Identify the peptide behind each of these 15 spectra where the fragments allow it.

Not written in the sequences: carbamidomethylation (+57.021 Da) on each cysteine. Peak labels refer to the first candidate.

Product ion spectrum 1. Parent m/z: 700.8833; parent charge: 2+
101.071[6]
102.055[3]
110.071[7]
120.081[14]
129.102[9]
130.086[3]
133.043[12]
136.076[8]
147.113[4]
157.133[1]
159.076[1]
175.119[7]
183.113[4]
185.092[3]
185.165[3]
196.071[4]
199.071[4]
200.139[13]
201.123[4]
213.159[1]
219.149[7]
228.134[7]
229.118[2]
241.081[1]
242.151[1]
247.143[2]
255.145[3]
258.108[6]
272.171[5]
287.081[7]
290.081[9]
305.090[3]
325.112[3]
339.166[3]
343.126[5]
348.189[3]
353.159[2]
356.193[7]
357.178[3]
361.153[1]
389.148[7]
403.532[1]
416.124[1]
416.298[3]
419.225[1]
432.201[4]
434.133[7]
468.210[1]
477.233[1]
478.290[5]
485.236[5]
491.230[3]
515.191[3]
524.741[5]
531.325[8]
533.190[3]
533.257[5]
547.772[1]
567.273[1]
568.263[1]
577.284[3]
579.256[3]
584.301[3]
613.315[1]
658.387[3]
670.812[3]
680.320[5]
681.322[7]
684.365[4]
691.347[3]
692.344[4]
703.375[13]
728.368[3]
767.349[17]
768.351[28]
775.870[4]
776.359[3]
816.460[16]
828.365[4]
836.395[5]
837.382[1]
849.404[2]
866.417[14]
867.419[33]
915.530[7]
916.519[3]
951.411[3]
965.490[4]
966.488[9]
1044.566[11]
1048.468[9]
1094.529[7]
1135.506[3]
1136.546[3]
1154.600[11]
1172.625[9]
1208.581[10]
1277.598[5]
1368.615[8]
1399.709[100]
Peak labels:
  147.113 y1
  416.298 y3
  531.325 y4
  703.375 y6
  816.460 y7
  915.530 y8
  1044.566 y9
  1172.625 y10
  228.134 b2
  356.193 b3
  485.236 b4
  584.301 b5
  129.102 y1-H2O
  130.086 y1-NH3
  339.166 b3-NH3
  468.210 b4-NH3
  567.273 b5-NH3
  200.139 a2
  101.071 imm Q
  102.055 imm E
First choice: NLQEVIGDDRLK as its M+1 isotope, probability 99%
Modified residues: none
Molecular formula: C59H102N18O21
Bond coverage: 8 of 11
Protein: Tyrosine--tRNA ligase (NEMVEDRAFT_v1g217910, A7SV20)
Order taken from the database: N1-L2, G7-D8, R10-L11

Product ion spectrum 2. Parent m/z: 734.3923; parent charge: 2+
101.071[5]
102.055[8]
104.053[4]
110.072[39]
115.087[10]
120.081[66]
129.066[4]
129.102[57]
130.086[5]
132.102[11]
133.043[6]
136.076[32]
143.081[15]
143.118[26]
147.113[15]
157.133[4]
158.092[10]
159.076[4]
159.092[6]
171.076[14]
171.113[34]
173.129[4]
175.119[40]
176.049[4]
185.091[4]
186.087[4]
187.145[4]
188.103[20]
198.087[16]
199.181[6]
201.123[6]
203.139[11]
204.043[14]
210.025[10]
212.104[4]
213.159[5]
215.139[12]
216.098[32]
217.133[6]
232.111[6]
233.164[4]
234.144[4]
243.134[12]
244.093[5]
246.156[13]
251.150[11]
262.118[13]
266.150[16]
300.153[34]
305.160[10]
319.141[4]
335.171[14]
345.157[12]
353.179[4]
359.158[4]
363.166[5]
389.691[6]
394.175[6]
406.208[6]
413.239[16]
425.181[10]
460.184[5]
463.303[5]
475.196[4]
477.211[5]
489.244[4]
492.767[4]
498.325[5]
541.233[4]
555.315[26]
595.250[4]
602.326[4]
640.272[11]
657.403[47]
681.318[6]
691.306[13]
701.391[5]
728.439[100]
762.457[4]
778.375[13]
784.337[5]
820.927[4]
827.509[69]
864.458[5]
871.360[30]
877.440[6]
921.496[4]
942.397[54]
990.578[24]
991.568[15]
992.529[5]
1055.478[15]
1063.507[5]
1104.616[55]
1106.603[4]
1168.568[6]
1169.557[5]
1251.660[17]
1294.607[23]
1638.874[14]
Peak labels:
  175.119 y1
  246.156 y2
  657.403 y6
  728.439 y7
  827.509 y8
  990.578 y9
  1104.616 y10
  216.098 b2
  363.166 b3
  477.211 b4
  640.272 b5
  158.092 y1-NH3
  198.087 b2-H2O
  345.157 b3-H2O
  460.184 b4-NH3
  188.103 a2
  335.171 a3
  129.066 internal AG
  143.118 internal VA-CO
  171.113 internal VA
  186.087 internal GQ
  262.118 internal FN
  425.181 internal FNY
  101.071 imm Q
  120.081 imm F
  136.076 imm Y
First choice: NTFNYVAGQLIAR as its M+1 isotope, probability 99%
Modified residues: none
Molecular formula: C66H103N19O19
Bond coverage: 8 of 12
Protein: Glucuronosyltransferase (NEMVEDRAFT_v1g116699, A7SFQ4)
Order taken from the database: N1-T2, G8-I11

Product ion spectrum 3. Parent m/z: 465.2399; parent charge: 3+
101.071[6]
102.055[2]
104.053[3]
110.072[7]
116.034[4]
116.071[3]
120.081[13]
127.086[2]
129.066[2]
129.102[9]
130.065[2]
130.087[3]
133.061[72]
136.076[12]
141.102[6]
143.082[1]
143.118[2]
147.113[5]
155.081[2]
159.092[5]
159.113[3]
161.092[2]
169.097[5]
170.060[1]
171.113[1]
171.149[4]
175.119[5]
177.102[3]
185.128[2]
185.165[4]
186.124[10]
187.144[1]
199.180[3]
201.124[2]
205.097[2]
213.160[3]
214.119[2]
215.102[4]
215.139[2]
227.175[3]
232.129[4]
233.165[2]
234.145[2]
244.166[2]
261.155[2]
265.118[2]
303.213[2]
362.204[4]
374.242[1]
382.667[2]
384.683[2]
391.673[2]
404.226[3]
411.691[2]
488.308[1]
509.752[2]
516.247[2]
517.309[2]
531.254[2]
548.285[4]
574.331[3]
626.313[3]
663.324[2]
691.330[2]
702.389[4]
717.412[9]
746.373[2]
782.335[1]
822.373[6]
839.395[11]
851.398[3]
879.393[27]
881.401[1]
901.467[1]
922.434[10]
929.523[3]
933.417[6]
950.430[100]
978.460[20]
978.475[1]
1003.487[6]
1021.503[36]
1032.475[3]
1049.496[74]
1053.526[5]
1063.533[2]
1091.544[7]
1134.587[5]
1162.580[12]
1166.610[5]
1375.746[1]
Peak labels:
  133.061 y1
  232.129 y2
  169.097 b2
  691.330 b6
  822.373 b7
  411.691 b7++
  950.430 b8
  1049.496 b9
  1162.580 b10
  116.034 y1-NH3
  214.119 y2-H2O
  215.102 y2-NH3
  1032.475 b9-NH3
  516.247 b9-H2O++
  141.102 a2
  922.434 a8
  1021.503 a9
  1134.587 a10
  185.165 internal VL-CO
  213.160 internal VL
  101.071 imm Q
  104.053 imm M
  110.072 imm H
  120.081 imm F
First choice: APTFHHMQVLVN, probability 99%
Modified residues: none
Molecular formula: C63H96N18O16S
Precursor mass error: +0.5 ppm
Bond coverage: 7 of 11
Protein: Vitellogenin (NEMVEDRAFT_v1g205229, A7S177)
Order taken from the database: A1-P2, T3-H6

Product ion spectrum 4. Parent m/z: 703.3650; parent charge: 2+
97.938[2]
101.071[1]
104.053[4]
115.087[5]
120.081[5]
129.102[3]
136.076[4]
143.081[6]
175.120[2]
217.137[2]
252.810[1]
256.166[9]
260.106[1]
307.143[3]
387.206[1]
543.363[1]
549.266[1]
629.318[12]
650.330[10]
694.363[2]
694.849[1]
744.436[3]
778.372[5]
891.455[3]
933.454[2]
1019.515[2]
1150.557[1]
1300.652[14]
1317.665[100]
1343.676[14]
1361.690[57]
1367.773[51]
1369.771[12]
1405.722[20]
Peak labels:
  307.143 y2
  549.266 y4
  778.372 y6
  891.455 y7
  1019.515 y8
  1150.557 y9
  143.081 b1
  256.166 b2
  387.206 b3
  129.102 y1-H2O
  115.087 a1
  694.363 p-H2O++
  694.849 p-NH3++
  1405.722 p
  101.071 imm Q
  104.053 imm M
First choice: [Carbamyl]-VLMQITQELCK, probability 40%

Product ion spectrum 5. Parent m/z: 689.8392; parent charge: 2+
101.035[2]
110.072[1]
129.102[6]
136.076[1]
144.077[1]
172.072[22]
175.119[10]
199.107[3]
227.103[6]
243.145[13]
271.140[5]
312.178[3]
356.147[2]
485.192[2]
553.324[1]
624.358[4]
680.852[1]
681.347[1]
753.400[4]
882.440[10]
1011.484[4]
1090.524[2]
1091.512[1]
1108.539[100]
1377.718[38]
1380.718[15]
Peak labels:
  175.119 y1
  312.178 y2
  553.324 y4
  624.358 y5
  753.400 y6
  882.440 y7
  1011.484 y8
  1108.539 y9
  101.035 b1
  172.072 b2
  271.140 b3
  1090.524 y9-H2O
  1091.512 y9-NH3
  144.077 a2
  243.145 a3
  199.107 internal PE-CO
  227.103 internal PE
  356.147 internal PEE
  485.192 internal PEEE
  110.072 imm H
First choice: [Carbamyl]-GAVPEEEAQIHR, probability 85%
Modified residues: carbamylation on the N-terminus
Molecular formula: C57H91N19O21
Precursor mass error: +0.1 ppm
Bond coverage: 10 of 11
Protein: Small ribosomal subunit protein uS10 (NEMVEDRAFT_v1g188999, A7SES9)
Order taken from the database: Q9-I10

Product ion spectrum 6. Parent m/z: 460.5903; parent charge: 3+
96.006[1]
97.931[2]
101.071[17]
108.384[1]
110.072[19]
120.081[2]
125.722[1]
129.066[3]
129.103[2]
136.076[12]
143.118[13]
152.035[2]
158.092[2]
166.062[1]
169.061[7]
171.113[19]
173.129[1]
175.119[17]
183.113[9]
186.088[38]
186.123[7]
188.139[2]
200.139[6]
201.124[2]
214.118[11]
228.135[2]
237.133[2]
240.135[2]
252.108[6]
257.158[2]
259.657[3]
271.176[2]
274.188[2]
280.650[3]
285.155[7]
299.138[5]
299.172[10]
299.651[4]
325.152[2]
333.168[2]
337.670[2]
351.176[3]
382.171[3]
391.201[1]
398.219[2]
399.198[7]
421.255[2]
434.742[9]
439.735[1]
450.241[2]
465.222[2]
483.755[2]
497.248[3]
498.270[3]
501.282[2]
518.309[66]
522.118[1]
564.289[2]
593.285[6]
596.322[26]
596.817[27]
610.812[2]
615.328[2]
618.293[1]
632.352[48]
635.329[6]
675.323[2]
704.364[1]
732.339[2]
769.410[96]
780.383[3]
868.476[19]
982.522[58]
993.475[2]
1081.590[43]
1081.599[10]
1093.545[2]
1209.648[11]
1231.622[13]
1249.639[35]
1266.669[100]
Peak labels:
  175.119 y1
  274.188 y2
  421.255 y3
  518.309 y4
  259.657 y4++
  632.352 y5
  769.410 y6
  868.476 y7
  434.742 y7++
  982.522 y8
  1081.590 y9
  1209.648 y10
  1266.669 y11
  171.113 b2
  299.172 b3
  158.092 y1-NH3
  257.158 y2-NH3
  501.282 y4-NH3
  615.328 y5-NH3
  596.817 y10-NH3++
  1249.639 y11-NH3
  143.118 a2
  271.176 a3
  186.088 internal GQ
  186.123 internal VN-CO
  200.139 internal QV-CO
  214.118 internal VN
  228.135 internal QV
  237.133 internal VH
  252.108 internal HN
  285.155 internal GQV
  351.176 internal NVH
  399.198 internal GQVN
  465.222 internal NVHN
  101.071 imm Q
  110.072 imm H
  120.081 imm F
First choice: LGQVNVHNPFVR, probability 99%
Modified residues: none
Molecular formula: C62H98N20O16
Precursor mass error: +1.5 ppm
Bond coverage: 11 of 11
Protein: Vitellogenin (NEMVEDRAFT_v1g205229, A7S177)
Order taken from the database: none

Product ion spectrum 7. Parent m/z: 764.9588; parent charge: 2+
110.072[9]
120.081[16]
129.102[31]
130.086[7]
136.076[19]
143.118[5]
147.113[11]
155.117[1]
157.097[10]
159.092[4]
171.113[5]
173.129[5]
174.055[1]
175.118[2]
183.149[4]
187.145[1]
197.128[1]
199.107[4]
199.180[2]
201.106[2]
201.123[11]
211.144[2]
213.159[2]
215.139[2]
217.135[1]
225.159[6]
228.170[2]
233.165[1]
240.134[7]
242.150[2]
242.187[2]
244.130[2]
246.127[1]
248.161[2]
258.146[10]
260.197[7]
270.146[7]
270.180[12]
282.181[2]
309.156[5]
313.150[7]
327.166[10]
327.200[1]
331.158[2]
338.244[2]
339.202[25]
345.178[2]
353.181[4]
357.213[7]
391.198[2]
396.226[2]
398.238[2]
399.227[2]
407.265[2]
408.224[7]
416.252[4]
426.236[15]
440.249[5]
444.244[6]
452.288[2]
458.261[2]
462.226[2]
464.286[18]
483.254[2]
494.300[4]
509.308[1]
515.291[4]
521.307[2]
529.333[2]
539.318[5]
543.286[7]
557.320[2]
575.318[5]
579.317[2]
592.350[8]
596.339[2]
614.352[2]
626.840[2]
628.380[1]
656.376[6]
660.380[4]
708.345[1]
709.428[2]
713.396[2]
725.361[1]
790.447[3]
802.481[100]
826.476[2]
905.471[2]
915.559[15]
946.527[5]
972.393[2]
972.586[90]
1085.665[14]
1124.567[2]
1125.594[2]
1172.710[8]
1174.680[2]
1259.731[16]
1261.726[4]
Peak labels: -
First choice: unassigned

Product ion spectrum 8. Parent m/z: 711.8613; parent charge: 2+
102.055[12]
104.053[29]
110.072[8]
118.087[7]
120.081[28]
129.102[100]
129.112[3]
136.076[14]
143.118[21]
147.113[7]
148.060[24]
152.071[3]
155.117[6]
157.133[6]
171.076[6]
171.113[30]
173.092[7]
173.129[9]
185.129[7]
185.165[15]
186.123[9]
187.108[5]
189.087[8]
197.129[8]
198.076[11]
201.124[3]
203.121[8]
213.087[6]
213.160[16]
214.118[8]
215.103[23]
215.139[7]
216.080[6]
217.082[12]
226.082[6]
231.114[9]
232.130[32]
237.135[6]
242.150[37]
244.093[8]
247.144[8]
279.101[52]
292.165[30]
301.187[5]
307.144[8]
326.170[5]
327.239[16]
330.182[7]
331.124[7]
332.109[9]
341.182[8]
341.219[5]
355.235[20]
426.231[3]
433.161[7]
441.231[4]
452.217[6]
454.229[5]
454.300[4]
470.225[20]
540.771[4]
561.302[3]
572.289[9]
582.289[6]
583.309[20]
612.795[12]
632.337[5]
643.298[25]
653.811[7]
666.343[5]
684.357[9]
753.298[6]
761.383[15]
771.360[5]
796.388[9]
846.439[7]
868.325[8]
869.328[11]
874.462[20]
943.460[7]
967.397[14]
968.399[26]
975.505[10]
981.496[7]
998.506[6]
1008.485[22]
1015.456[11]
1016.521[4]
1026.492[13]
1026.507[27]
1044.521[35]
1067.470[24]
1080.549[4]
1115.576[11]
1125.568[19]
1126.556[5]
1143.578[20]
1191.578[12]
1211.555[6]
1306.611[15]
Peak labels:
  118.087 y1
  232.130 y2
  292.165 b2
  561.302 b5
  632.337 b6
  761.383 b7
  874.462 b8
  975.505 b9
  1191.578 b11
  214.118 y2-H2O
  215.103 y2-NH3
  1044.521 b10-H2O
  102.055 imm E
  136.076 imm Y
First choice: YKPTAAEITSENV, probability 99%
Modified residues: none
Molecular formula: C62H99N15O23
Precursor mass error: +3.0 ppm
Bond coverage: 8 of 12
Protein: Protein disulfide-isomerase (NEMVEDRAFT_v1g118540, A7SHH5)
Order taken from the database: Y1-K2, P3-A5, S10-E11

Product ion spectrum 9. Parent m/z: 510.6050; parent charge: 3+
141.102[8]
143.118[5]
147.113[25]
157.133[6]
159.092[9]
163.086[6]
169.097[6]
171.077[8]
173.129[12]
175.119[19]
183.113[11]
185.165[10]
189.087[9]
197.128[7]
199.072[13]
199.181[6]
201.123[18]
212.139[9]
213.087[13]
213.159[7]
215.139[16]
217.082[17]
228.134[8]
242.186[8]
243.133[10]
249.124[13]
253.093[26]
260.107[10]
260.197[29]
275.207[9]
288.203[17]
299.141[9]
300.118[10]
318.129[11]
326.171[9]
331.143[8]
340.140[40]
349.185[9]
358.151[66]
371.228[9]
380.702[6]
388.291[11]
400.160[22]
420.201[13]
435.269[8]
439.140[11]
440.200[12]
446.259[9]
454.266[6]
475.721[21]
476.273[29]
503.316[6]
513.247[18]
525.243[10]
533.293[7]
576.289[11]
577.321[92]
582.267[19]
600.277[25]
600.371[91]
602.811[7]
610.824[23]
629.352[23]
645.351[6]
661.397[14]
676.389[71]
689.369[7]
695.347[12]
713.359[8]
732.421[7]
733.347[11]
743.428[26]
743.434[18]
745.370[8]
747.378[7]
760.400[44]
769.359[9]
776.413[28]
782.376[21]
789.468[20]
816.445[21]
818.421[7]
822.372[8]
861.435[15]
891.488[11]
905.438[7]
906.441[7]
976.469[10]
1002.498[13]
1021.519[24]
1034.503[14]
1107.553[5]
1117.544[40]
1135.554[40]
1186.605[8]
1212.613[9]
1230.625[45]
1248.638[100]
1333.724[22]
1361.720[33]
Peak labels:
  147.113 y1
  275.207 y2
  388.291 y3
  503.316 y4
  600.371 y5
  816.445 y7
  253.093 b2
  400.160 b3
  513.247 b4
  600.277 b5
  713.359 b6
  582.267 b5-H2O
  695.347 b6-H2O
  782.376 b7-H2O
First choice: DHFLSLSEPDIKK as its M+1 isotope, probability 99%
Modified residues: none
Molecular formula: C69H109N17O22
Bond coverage: 10 of 12
Protein: Inosine triphosphate pyrophosphatase (v1g163483, A7RWC9)
Order taken from the database: D1-H2, S7-E8

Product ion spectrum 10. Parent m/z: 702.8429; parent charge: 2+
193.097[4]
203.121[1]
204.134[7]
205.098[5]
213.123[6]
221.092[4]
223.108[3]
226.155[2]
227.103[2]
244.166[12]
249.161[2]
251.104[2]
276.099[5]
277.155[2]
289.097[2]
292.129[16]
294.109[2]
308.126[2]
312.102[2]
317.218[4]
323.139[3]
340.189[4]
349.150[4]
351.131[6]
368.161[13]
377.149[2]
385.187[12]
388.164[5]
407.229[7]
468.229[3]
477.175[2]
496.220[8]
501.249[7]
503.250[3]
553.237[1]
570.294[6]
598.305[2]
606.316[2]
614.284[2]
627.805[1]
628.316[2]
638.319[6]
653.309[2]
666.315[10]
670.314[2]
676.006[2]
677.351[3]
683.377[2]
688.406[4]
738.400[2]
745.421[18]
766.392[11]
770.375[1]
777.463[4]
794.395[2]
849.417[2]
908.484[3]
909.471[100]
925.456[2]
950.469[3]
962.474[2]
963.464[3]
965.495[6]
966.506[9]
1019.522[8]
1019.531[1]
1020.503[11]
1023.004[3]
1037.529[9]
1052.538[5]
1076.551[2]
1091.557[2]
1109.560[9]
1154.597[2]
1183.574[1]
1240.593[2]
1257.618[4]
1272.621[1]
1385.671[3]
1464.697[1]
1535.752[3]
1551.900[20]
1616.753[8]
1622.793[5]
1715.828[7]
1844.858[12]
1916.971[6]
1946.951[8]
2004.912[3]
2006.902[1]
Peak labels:
  244.166 y2
  407.229 y3
  570.294 y4
  683.377 y5
  909.471 y7
  1037.529 y8
  1257.618 y10
  205.098 b2
  368.161 b3
  496.220 b4
  226.155 y2-H2O
  1019.522 y8-H2O
  1020.503 y8-NH3
  1183.574 y9-NH3
  1240.593 y10-NH3
  340.189 internal PEI
  349.150 internal GYQ
  503.250 internal PEIY
  666.315 internal PEIYY
First choice: FGYQPEIYYPK, probability 99%
Modified residues: none
Molecular formula: C70H93N13O18
Precursor mass error: -3.5 ppm
Bond coverage: 8 of 10
Protein: NAD(P)H-hydrate epimerase (v1g228490, A7RPT4)
Order taken from the database: P5-E6, P10-K11

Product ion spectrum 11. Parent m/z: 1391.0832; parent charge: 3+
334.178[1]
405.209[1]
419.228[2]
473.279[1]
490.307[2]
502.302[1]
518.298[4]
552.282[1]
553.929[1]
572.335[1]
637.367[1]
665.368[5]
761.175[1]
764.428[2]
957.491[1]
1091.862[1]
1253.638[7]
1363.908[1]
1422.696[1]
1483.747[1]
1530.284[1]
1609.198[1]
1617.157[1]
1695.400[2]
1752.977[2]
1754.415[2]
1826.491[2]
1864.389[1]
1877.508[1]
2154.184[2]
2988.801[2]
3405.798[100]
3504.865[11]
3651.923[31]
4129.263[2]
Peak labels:
  1253.638 y11
  3405.798 y30
  3504.865 y31
  3651.923 y32
  1826.491 y32++
  419.228 b4
  518.298 b5
  665.368 b6
  764.428 b7
  637.367 a6
  334.178 internal AYV
First choice: ALAYVFVPSNVIAEYVLSSRPVQWIIPHIVSEEDLSK as its M+2 isotope, probability 60%

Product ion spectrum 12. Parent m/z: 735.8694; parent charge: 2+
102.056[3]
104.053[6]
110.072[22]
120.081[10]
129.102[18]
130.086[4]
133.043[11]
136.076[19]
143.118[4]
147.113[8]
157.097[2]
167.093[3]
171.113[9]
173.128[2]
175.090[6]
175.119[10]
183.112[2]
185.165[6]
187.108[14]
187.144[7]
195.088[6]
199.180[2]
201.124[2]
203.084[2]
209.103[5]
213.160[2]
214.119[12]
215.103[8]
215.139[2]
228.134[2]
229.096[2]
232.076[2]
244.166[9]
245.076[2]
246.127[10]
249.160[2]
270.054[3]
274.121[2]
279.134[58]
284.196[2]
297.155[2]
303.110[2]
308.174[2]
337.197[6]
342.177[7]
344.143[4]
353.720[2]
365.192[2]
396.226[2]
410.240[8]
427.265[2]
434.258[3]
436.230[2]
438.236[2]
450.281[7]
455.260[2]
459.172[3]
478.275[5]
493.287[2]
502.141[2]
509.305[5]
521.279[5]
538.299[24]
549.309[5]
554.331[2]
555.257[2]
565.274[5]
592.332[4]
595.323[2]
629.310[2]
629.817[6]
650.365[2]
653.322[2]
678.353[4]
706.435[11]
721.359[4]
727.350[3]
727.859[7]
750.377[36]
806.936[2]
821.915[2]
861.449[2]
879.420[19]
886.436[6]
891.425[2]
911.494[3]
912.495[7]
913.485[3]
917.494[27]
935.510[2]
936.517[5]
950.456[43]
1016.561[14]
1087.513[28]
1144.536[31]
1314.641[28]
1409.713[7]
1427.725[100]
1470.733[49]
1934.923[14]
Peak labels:
  175.119 y1
  538.299 y4
  653.322 y5
  750.377 y6
  879.420 y7
  950.456 y8
  1087.513 y9
  1144.536 y10
  629.310 y11++
  1314.641 y12
  157.097 b1
  214.119 b2
  521.279 b5
  721.359 b7
  129.102 a1
  493.287 a5
  727.350 p-NH3++
  1470.733 p
  228.134 internal GLG
  308.174 internal LGH
  365.192 internal GLGH
  102.056 imm E
  110.072 imm H
  136.076 imm Y
First choice: [Carbamyl]-IGLGHAEPDSYLR, probability 85%
Modified residues: carbamylation on the N-terminus
Molecular formula: C64H99N19O21
Precursor mass error: -1.4 ppm
Bond coverage: 10 of 12
Protein: Uncharacterized protein (NEMVEDRAFT_v1g247874, A7SX05)
Order taken from the database: S10-L12

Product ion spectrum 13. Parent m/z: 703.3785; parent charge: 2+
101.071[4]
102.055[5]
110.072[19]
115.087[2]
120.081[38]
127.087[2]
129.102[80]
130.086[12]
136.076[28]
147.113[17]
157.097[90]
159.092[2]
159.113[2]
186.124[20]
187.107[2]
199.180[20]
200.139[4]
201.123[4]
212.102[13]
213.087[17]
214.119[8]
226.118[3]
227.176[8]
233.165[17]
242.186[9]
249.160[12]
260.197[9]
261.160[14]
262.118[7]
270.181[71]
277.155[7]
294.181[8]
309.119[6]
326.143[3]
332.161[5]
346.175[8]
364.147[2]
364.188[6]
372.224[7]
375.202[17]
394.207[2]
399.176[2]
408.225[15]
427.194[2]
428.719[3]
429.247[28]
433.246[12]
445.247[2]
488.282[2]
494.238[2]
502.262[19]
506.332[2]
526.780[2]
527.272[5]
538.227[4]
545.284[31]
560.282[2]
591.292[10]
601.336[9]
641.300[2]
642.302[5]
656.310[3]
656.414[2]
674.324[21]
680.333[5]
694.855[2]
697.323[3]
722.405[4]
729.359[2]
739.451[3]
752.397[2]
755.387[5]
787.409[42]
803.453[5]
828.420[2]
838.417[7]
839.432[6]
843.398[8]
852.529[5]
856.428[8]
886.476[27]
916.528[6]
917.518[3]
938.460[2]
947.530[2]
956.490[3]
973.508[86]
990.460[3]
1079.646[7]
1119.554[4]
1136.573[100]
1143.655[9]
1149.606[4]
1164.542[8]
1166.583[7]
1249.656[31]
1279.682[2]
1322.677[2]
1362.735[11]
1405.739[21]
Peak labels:
  147.113 y1
  294.181 y2
  408.225 y3
  545.284 y4
  674.324 y5
  787.409 y6
  394.207 y6++
  886.476 y7
  973.508 y8
  1136.573 y9
  1249.656 y10
  157.097 b1
  270.181 b2
  433.246 b3
  130.086 y1-NH3
  277.155 y2-NH3
  527.272 y4-H2O
  656.310 y5-H2O
  956.490 y8-NH3
  1119.554 y9-NH3
  560.282 y9-NH3++
  502.262 b4-H2O
  601.336 b5-H2O
  129.102 a1
  242.186 a2
  1405.739 p
  159.113 internal SV-CO
  187.107 internal SV
  262.118 internal NF
  346.175 internal IYS-H2O
  364.188 internal IYS
  399.176 internal HNF
  494.238 internal LEHN
  102.055 imm E
  110.072 imm H
  120.081 imm F
  136.076 imm Y
First choice: [Carbamyl]-IIYSVLEHNFK, probability 90%
Modified residues: carbamylation on the N-terminus
Molecular formula: C66H100N16O18
Precursor mass error: +1.6 ppm
Bond coverage: 10 of 10
Protein: Glycine--tRNA ligase (NEMVEDRAFT_v1g162025, A7RRU7)
Order taken from the database: none

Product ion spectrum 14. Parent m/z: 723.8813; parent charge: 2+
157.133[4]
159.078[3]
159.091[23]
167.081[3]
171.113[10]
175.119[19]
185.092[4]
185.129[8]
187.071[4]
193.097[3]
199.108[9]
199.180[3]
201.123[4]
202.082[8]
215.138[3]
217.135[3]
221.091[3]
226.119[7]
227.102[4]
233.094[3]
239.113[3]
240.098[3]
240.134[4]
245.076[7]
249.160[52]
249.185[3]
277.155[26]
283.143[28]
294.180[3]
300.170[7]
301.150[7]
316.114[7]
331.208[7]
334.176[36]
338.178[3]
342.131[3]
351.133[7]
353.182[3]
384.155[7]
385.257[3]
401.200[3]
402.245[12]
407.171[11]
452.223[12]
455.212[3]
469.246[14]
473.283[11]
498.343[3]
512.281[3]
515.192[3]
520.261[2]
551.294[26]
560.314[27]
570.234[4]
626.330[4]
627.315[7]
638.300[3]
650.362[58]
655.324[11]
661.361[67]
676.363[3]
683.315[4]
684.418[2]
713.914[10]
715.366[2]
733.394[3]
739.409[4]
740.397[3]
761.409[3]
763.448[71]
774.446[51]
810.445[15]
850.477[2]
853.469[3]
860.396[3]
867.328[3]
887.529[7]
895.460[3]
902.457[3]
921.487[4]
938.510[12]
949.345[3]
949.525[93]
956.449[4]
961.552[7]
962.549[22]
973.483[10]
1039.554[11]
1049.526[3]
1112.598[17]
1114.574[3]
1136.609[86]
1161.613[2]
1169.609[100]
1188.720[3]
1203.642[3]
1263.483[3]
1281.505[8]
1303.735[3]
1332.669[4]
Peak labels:
  175.119 y1
  338.178 y2
  452.223 y3
  551.294 y4
  650.362 y5
  763.448 y6
  949.525 y7
  1112.598 y8
  1169.609 y9
  1332.669 y10
  277.155 b2
  334.176 b3
  683.315 b5
  895.460 b7
  249.160 a2
  655.324 a5
  193.097 internal YG-CO
  221.091 internal YG
  300.170 internal WI
  384.155 internal YGY
  407.171 internal GYW
  570.234 internal YGYW
  159.091 imm W
First choice: LYGYWIVVNYR as its M+1 isotope, probability 99%
Modified residues: none
Molecular formula: C72H100N16O16
Bond coverage: 10 of 10
Protein: GDP-mannose 4,6-dehydratase (NEMVEDRAFT_v1g248392, A7T0R9)
Order taken from the database: none

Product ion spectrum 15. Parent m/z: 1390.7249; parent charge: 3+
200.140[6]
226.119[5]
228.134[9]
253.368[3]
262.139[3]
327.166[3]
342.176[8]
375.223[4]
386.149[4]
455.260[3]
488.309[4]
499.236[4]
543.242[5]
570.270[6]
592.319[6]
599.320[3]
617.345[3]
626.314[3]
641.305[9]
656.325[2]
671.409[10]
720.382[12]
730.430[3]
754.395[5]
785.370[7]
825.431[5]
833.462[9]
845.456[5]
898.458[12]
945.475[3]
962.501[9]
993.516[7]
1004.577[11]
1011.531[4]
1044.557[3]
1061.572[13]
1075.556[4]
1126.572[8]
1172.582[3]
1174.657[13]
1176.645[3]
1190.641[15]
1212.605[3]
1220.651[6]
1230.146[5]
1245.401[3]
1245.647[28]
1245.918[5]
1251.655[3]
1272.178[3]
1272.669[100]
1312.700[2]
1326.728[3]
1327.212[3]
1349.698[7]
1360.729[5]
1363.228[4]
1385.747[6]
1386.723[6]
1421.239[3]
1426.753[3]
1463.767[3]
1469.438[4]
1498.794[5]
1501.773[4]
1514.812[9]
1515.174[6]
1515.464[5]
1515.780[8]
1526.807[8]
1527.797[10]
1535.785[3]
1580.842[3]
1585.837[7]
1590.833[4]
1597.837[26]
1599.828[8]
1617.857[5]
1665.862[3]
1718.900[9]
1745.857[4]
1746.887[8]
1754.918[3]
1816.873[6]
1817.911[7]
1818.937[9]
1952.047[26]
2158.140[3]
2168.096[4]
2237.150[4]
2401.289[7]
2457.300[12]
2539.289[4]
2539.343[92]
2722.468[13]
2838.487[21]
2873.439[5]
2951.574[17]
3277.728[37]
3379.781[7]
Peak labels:
  262.139 y2
  375.223 y3
  488.309 y4
  730.430 y6
  845.456 y7
  1272.669 y11
  1385.747 y12
  1514.812 y13
  1585.837 y14
  1745.857 y15
  1816.873 y16
  3379.781 y31
  617.345 b6
  1245.647 b12
  1526.807 b15
  1597.837 b16
  2168.096 y20-NH3
  599.320 b6-H2O
  1580.842 b16-NH3
  1075.556 b21-NH3++
  386.149 internal PQC
  499.236 internal PQCI
  543.242 internal PTTQD
  570.270 internal PQCIA
  641.305 internal PQCIAA
  656.325 internal PTTQDL
First choice: MSLATLGNETARPAIAPQCIAAIACAEIPTTQDLEIIDK as its M+3 isotope, probability 85%; else MSLATLGNETARPAIAPQ[Deamidated]CIAAIACAEIPTTQDLEIIDK as its M+2 isotope, probability 5%
Modified residues: only the fixed ones
Molecular formula: C178H300N48O60S3
Bond coverage: 16 of 38
Protein: Importin N-terminal domain-containing protein (NEMVEDRAFT_v1g182805, A7RWP4)
Order taken from the database: M1-L6, G7-N8, E9-R12, P13-I15, P17-I23, P29-Q32, L34-E35, D38-K39

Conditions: In terms of species, the sample is from Nematostella vectensis. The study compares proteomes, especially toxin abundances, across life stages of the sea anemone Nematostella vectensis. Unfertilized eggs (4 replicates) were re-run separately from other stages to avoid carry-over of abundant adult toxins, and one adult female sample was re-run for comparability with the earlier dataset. The protein sample was treated with trypsin for digestion. The mass spectrometer used for acquisition was Q Exactive. The software merged each recognised isotope cluster into one peak at charge 1.